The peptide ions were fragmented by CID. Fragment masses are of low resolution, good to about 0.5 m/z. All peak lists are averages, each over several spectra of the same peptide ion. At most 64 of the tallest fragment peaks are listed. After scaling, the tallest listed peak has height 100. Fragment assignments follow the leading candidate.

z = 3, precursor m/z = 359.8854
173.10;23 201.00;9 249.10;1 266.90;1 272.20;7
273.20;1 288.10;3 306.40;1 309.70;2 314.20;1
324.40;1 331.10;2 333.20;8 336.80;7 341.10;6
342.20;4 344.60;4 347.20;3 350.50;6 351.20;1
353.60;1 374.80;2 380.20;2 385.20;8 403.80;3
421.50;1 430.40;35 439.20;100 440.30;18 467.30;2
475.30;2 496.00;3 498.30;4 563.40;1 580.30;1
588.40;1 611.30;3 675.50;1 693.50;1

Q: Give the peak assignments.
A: 272.20 -> y2 +PR | 385.20 -> y3 +I | 498.30 -> y4 +I | 611.30 -> y5 +I | 439.20 -> y7^2 +EH | 496.00 -> y8^2 +I | 201.00 -> b2 +SI | 467.30 -> b4 +EH | 347.20 -> b6^2 +II | 403.80 -> b7^2 +I | 430.40 -> y7-18^2 | 173.10 -> a2

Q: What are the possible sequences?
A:
- SIEHIIIPR	0.99

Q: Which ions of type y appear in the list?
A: y2, y3, y4, y5, y7 and y8.

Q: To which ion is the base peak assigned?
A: The signal at m/z 439.20 corresponds to y7^2, namely the last 7 residues (EHIIIPR), charge 2+.

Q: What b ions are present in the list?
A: b2, b4, b6 and b7.